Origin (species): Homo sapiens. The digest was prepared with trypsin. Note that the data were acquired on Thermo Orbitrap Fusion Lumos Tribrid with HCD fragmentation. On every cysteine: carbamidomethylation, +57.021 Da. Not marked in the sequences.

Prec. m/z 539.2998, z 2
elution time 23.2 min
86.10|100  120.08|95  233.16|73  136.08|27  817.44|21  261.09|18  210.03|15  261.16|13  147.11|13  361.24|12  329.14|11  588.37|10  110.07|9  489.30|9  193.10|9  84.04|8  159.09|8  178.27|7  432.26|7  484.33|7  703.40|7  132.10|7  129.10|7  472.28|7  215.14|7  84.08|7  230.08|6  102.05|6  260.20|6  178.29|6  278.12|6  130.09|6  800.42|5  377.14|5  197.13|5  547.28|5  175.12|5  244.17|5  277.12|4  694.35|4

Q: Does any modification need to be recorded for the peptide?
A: No, there is none to report.

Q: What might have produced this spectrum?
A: LFNDVQTLK
Probability: 0.99

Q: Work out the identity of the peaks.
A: {"imm(Q-NH3)": 84.04, "imm(K-NH3)": 84.08, "imm(L/I)": 86.10, "imm(F)": 120.08, "y1-H2O": 129.10, "y1-NH3": 130.09, "y1": 147.11, "internal TL-H2O": 197.13, "internal TL": 215.14, "internal ND": 230.08, "a2": 233.16, "y2": 260.20, "b2": 261.16, "internal NDV": 329.14, "y3": 361.24, "internal FND": 377.14, "y4-NH3": 472.28, "y4": 489.30, "y5": 588.37, "y6": 703.40, "y7-NH3": 800.42, "y7": 817.44}

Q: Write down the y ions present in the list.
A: y1, y2, y3, y4, y5, y6 and y7.